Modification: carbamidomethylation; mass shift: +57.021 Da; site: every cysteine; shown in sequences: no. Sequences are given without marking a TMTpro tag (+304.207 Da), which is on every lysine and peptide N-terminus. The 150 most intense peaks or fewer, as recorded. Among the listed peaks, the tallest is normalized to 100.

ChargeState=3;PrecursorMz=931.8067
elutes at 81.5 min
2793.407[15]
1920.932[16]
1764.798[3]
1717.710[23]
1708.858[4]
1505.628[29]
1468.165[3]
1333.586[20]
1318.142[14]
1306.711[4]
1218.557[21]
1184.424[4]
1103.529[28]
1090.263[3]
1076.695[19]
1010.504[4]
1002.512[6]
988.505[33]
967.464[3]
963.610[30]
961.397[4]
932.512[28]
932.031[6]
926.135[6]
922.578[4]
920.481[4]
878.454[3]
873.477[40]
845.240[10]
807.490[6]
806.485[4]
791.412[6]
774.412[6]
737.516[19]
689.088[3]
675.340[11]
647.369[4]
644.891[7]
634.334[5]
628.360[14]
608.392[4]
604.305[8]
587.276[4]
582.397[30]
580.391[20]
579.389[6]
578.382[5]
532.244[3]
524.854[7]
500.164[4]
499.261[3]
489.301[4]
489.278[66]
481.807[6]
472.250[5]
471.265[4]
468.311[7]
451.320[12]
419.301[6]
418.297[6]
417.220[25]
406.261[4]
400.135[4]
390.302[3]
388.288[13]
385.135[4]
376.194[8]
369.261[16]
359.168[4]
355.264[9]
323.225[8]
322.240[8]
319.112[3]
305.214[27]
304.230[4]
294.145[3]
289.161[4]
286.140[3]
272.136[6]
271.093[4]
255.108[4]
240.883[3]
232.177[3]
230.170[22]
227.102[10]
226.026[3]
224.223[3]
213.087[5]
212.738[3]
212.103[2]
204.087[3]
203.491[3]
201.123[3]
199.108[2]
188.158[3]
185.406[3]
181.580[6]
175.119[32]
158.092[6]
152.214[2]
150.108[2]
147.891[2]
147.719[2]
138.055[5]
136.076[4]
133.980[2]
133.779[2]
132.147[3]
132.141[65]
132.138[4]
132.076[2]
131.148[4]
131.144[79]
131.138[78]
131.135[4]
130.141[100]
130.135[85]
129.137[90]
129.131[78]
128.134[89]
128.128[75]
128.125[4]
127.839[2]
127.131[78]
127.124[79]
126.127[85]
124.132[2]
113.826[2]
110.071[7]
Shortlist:
  KPELPDGDN[Deamidated]DDDVVADISNR (confidence 99%)
Modified residues: deamidation on N9 | Calculated monoisotopic mass: 2792.3961 Da | Precursor mass error: +0.8 ppm | Intensity explained: 78% | Source protein: Scinderin (Scin, Q60604) | Species: Mus musculus | Stretches of unproven order: P2-E3, P5-D6, G7-D8
Marked peaks: reporter = 126.127, reporter = 127.124, reporter = 127.131, reporter = 128.125, reporter = 128.128, reporter = 128.134, reporter = 129.131, reporter = 129.137, reporter = 130.135, reporter = 130.141, reporter = 131.135, reporter = 131.138, reporter = 131.144, reporter = 131.148, reporter = 132.138, reporter = 132.141, reporter = 132.147, y1-NH3 = 158.092, y1 = 175.119, internal-PE-CO = 199.108, internal-IS = 201.123, internal-PD = 213.087, internal-PE = 227.102, y2-NH3 = 272.136, internal-VAD = 286.140, y2 = 289.161, y5-NH3 2+ = 294.145, intact tag = 305.214, y3-NH3 = 359.168, b1 2+ = 369.261, y3 = 376.194, internal-PDGD = 385.135, y4-H2O = 471.265, y4-NH3 = 472.250, y4 = 489.278, internal-PDGDN[Deamidated] = 500.164, y5-NH3 = 587.276, y5 = 604.305, b6 2+ = 644.891, y6 = 675.340, b1 = 737.516, y7 = 774.412, y8 = 873.477, parent-NH3 3+ = 926.135, b3 = 963.610, y9 = 988.505, b13 2+ = 1010.504, b4 = 1076.695, y10 = 1103.529, y11 = 1218.557, y12 = 1333.586, y14 = 1505.628, y16 = 1717.710, b12 = 1920.932, parent = 2793.407

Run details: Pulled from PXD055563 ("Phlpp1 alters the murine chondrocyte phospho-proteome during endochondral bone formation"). Biological source: Mus musculus. The sample: material: chondrocytes; extract: total protein (unenriched); fraction: 05. The digestion used trypsin. Acquisition was done on Orbitrap Fusion Lumos.